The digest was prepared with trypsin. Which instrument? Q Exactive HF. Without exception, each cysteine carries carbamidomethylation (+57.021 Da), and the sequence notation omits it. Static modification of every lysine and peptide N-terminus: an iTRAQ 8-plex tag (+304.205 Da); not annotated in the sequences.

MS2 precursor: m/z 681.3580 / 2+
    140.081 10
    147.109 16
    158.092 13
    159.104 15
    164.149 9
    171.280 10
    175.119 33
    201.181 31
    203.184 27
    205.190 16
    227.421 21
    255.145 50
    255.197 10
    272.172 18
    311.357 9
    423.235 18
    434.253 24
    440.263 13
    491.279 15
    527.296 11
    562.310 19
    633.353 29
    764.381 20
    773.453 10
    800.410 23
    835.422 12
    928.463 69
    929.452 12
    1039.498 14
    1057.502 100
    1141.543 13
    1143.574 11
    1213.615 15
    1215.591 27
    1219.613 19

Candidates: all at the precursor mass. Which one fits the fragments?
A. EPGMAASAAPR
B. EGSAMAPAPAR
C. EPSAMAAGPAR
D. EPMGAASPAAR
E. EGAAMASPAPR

Candidate E.

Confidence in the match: 0.99
Annotated peaks:
* 928.46 = y10
* 255.15 = y2-NH3
* 175.12 = y1
* 633.35 = b4
* 434.25 = b1
* 800.41 = y8
* 764.38 = b5
* 562.31 = b3
* 423.24 = y4-NH3
* 272.17 = y2
* 491.28 = b2
* 440.26 = y4
* 158.09 = y1-NH3
* 835.42 = b6
* 527.30 = y5